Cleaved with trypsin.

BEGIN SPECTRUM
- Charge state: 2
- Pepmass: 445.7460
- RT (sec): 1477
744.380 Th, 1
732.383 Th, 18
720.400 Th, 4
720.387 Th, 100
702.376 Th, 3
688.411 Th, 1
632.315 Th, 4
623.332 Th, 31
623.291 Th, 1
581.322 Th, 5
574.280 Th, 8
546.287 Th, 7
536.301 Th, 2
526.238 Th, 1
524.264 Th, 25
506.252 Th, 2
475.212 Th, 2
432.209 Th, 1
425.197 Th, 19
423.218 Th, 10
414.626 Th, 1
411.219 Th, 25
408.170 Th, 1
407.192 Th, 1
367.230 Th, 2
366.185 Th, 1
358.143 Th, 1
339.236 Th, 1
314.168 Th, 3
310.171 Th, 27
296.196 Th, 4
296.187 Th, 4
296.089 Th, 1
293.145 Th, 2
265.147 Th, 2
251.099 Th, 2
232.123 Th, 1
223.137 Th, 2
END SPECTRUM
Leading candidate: (+57.02)-LPVVDYK
Posterior probability: 0.90
Also possible: none
Modified residues: carbamidomethylation on the N-terminus | Elemental formula: C42H67N9O12 | Monoisotopic mass: 889.4909 Da | Cleavages seen: 6 of 6 | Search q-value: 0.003 | Taxon: Homo sapiens | Stretches of unproven order: none
Peak annotations:
720.387 y6
623.332 y5
310.171 y2
411.219 int. PVVD
524.264 y4
425.197 y3
574.280 int. PVVDY
581.322 b5
314.168 int. VVD
702.376 y6-18
367.230 b3
293.145 y2-17
506.252 y4-18
339.236 a3
408.170 y3-17
744.380 b6